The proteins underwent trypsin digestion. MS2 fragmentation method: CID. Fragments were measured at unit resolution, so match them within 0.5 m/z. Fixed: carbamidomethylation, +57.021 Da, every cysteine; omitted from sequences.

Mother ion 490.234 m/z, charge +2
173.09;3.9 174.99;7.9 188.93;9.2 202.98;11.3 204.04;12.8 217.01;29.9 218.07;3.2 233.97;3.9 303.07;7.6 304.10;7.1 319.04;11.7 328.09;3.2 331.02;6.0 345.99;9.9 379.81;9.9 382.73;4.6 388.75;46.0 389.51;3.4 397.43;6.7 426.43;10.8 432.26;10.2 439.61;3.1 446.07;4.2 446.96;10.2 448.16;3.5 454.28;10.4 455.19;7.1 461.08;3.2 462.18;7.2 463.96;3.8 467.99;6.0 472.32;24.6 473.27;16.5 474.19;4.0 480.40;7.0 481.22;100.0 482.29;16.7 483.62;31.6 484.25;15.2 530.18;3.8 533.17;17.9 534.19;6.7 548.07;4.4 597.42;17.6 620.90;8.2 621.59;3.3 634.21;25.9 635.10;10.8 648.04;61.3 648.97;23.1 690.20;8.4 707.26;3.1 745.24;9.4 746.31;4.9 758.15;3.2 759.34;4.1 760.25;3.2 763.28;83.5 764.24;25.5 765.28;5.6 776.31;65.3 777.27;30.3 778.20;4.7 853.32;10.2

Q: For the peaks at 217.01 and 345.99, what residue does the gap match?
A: Spacing 128.98 -> glutamate (E), residue mass 129.04.

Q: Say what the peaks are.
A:
204.04,y2+ +GK
319.04,y3+ +D
432.26,y4+ +I
533.17,y5+ +T
634.21,y6+ +T
763.28,y7+ +E
217.01,b2+ +SE
345.99,b3+ +E
548.07,b5+ +TT
776.31,b7+ +ID
745.24,y7-H2O+
328.09,b3-H2O+
530.18,b5-H2O+
758.15,b7-H2O+
188.93,a2+
446.96,b4+ or y8++
481.22,precursor-H2O++
534.19,y5+ 13C
635.10,y6+ 13C
764.24,y7+ 13C
777.27,b7+ 13C

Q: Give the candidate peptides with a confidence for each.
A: SEETTIDGK
Posterior probability: 99%

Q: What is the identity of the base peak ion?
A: The m/z 481.22 peak is precursor-H2O++, meaning the whole peptide after loss of water.